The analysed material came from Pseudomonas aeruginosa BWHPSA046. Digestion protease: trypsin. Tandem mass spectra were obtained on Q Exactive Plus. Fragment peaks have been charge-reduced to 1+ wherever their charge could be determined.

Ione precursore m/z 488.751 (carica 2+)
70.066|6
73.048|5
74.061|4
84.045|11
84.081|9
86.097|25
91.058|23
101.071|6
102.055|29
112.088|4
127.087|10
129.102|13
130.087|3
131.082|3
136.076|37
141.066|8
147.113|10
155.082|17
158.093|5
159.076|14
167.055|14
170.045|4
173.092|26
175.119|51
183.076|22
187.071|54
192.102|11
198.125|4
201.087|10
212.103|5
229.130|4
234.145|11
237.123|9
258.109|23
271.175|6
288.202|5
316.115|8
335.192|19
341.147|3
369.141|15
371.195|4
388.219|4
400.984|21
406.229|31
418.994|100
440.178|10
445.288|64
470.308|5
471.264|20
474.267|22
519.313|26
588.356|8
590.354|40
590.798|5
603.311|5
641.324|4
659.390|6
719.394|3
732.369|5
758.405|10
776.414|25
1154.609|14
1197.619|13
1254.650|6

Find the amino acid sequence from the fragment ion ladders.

The 2+ precursor at m/z 488.751 corresponds to a neutral mass of 975.487 Da.

Reading the y ions from the C-terminus, with water plus a proton (19.018) as the start:
y1 147.113: +128.095 = K
y2 234.145: +87.032 = S
y3 335.192: +101.047 = T
y4 406.229: +71.037 = A
y5 519.313: +113.084 = L/I
y6 590.354: +71.041 = A
y7 719.394: +129.040 = E
y8 776.414: +57.020 = G
The last y ion falls 200.08 short of MH+, which corresponds to a gap that may be A + E (this step gives no order)

b series read N-terminus first; origin at a proton (1.007):
b2 201.087: +200.080 = a gap that may be A + E (this step gives no order)
b3 258.109: +57.022 = G

Partial sequence: [gap 200.080]GEALATSK. I and L are not distinguished.

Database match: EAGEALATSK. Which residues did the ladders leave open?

200.080: EA, 200.080 by calculation
The whole peptide comes to 975.487 Da, against 975.487 measured.

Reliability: 99%
Interpreted peaks: 74.06 immonium T; 84.05 immonium E-H2O; 84.08 immonium K-NH3; 86.10 immonium L/I; 102.06 a1; 129.10 y1-H2O; 130.09 y1-NH3; 147.11 y1; 173.09 a2; 183.08 b2-H2O; 201.09 b2; 234.15 y2; 258.11 b3; 335.19 y3; 369.14 b4-H2O; 371.20 internal GEAL; 388.22 y4-H2O; 406.23 y4; 440.18 b5-H2O; 519.31 y5; 590.35 y6; 719.39 y7; 758.41 y8-H2O; 776.41 y8